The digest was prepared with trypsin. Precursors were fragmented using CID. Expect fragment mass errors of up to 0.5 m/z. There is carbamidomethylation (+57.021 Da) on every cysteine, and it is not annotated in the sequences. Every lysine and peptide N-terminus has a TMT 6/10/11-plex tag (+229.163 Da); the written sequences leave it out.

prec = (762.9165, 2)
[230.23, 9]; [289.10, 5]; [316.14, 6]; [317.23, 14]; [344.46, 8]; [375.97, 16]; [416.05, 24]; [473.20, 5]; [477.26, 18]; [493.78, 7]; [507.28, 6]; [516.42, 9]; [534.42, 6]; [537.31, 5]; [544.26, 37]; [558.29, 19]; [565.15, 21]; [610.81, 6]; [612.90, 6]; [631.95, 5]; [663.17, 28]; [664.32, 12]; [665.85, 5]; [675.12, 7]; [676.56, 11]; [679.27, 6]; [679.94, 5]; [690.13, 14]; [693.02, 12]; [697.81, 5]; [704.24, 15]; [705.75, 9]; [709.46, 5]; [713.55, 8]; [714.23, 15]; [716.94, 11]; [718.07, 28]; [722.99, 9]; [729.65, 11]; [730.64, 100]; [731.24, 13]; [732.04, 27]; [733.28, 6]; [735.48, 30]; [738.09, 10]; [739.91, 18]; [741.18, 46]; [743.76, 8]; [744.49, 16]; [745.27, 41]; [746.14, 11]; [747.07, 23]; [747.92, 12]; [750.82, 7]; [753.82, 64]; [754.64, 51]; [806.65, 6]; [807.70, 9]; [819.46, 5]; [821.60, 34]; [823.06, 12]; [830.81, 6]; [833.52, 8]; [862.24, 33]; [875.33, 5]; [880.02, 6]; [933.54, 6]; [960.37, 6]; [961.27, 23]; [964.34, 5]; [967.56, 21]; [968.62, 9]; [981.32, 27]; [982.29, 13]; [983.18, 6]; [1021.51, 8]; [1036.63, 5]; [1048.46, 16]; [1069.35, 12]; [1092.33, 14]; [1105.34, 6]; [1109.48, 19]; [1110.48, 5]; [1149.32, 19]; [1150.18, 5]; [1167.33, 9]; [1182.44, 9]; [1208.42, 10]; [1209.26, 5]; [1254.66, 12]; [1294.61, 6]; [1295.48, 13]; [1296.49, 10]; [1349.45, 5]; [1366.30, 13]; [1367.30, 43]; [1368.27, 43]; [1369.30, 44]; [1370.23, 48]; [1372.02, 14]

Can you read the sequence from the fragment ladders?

For the precursor at m/z 762.9165 in charge state 2+, the neutral mass is 1523.818 Da.

y-ion ladder, read starting at the C-terminus, from H2O plus a proton (19.018):
y1 375.97: +356.95 = K(+229.16)
y2 477.26: +101.29 = T
y3 663.17: +185.91 = W
y5 821.60: +158.43 = a mass that would fit A + S, or G + T
y6 981.32: +159.72 = C(+57.02)
y7 1109.48: +128.16 = Q
y8 1208.42: +98.94 = V
What remains between the final y ion and the whole peptide (MH+)? 316.41 = S with the terminal +229.16

The b ions, taken from the N-terminus, build up from a proton (1.007):
b1 317.23: +316.22 = S with the terminal +229.16
b2 416.05: +98.82 = V
b3 544.26: +128.21 = Q
b4 704.24: +159.98 = C(+57.02)
b6 862.24: +158.00 = a mass that would fit A + S, or G + T
b7 1048.46: +186.22 = W
b8 1149.32: +100.86 = T
From the last b ion up to MH+ less water: 357.50 = K(+229.16)

So far the sequence reads SVQC<158.00>WTK, with masses in place of the unread parts.

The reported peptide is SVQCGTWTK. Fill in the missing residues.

158.00: GT, 158.069 by calculation
The peptide's calculated mass is 1523.817 Da.

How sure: 99%
Peaks accounted for: 375.97 (y1 +K); 477.26 (y2 +T); 663.17 (y3 +W); 821.60 (y5 +GT); 981.32 (y6 +C); 1109.48 (y7 +Q); 1208.42 (y8 +V); 317.23 (b1 +S); 416.05 (b2 +V); 544.26 (b3 +Q); 704.24 (b4 +C); 862.24 (b6 +GT); 1048.46 (b7 +W); 1149.32 (b8 +T); 964.34 (y6-NH3); 1092.33 (y7-NH3); 289.10 (a1); 753.82 (parent-H2O^2); 664.32 (y3 iso1); 982.29 (y6 iso1); 1110.48 (y7 iso1); 1150.18 (b8 iso1); 1209.26 (y8 iso1)